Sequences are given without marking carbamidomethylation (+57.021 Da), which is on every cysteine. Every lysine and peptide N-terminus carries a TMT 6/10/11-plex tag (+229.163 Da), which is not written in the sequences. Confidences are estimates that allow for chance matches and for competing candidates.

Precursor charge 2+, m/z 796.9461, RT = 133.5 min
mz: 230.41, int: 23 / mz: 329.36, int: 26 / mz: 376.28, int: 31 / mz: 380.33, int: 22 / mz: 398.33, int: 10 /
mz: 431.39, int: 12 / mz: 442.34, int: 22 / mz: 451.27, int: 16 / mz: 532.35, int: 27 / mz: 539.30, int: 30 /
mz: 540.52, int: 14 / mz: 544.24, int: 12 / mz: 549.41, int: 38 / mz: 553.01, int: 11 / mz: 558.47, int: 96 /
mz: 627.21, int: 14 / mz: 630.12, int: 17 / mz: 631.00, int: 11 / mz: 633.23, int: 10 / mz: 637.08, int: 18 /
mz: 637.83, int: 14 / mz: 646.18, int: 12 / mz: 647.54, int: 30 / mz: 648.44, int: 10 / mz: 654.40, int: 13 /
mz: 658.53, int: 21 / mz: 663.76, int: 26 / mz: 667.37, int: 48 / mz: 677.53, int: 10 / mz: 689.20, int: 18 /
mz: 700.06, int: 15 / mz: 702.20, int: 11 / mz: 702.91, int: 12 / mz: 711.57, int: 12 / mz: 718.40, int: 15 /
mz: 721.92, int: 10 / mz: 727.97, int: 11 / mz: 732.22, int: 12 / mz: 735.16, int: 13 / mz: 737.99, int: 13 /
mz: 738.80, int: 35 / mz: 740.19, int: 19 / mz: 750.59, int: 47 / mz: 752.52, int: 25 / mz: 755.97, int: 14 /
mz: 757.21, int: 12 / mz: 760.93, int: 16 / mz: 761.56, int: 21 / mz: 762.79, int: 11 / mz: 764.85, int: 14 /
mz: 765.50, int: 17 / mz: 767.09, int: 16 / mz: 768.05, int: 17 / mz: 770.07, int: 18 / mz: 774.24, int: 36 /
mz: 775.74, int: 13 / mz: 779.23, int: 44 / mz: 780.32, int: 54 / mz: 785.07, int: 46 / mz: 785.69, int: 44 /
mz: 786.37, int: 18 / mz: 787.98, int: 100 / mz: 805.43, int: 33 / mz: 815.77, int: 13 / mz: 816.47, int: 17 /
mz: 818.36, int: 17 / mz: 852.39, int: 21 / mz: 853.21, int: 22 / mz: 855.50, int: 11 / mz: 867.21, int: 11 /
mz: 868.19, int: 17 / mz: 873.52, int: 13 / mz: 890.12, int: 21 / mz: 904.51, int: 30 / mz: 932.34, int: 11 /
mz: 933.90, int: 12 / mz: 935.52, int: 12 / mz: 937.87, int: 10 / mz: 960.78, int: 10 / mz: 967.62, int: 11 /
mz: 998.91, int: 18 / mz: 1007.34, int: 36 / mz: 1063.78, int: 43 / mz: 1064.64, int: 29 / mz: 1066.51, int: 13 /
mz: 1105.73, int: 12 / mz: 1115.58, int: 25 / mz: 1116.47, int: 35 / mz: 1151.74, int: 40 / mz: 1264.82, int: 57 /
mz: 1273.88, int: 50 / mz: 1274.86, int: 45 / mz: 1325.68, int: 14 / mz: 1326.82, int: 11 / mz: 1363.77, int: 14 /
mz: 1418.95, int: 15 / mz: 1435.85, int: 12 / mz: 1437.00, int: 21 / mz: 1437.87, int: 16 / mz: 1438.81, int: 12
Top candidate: VISEFVNSLAER
P(correct): 0.99
PTMs: only the fixed ones | Elemental formula: C68[13C]4H118N17[15N]O22 | Theoretical neutral mass: 1591.8773 Da | Precursor mass error: +0.2 ppm | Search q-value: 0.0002 | Taxon: Paratrimastix pyriformis | Residues whose order the peaks leave open: S3-E4, N7-S8, L9-E11
Interpreted peaks:
b1: 329.36
b2: 442.34
b4: 658.53
y6: 689.20
parent-H2O^2: 787.98
b5: 805.43
b6: 904.51
y8: 935.52
b8: 1105.73
y10: 1151.74
y11: 1264.82
b11: 1418.95

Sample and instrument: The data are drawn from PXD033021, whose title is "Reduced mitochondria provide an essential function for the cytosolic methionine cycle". The origin of the sample is Paratrimastix pyriformis. Digest: trypsin. Fragmentation: CID; instrument: Orbitrap Fusion. Fragment m/z values are accurate only to about 0.5.